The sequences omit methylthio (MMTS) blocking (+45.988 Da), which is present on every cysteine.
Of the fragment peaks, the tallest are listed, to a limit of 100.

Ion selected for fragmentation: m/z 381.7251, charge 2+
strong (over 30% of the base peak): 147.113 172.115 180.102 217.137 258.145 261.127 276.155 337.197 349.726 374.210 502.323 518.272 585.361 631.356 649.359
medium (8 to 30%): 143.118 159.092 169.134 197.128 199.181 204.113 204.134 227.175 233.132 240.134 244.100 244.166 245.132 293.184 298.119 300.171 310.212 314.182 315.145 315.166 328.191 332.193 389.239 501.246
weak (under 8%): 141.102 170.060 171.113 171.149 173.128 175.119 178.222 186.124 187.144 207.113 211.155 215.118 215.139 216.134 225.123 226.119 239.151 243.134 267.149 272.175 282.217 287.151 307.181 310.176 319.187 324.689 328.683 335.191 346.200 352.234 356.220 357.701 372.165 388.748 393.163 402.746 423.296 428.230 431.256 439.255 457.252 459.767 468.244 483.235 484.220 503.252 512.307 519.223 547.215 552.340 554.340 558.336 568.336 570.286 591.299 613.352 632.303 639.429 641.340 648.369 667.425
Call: LM(+15.99)LLGSI
ID confidence: 0.30
Other candidates: LM(+15.99)LLGSL (0.30); IM(+15.99)LLGSL (0.30)
Measured neutral mass: 761.436 Da
Fragment annotation (top candidate): 502.323 -> y5 | 649.359 -> y6 | 261.127 -> b2 | 585.361 -> y6-CH4SO | 349.726 -> precursor-CH4SO(2+) | 276.155 -> y3 | 258.145 -> y3-H2O | 374.210 -> b3 | 389.239 -> y4 | 197.128 -> b2-CH4SO | 233.132 -> a2 | 310.212 -> b3-CH4SO | 423.296 -> b4-CH4SO

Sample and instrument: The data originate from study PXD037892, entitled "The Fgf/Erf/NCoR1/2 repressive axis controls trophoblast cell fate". The origin of the sample is Mus musculus. The sample: strain: TSGFP trophoblast stem cell line; material: trophoblast stem cells; genotype: Tbl1x-3xFlag overexpression; treatment: PD0325901; dose: 3 µM; extract: anti-FLAG co-immunoprecipitation of nuclear extract, on-bead digest; method: Orbitrap Fusion Lumos. Proteolysis: trypsin. Fragmentation = HCD.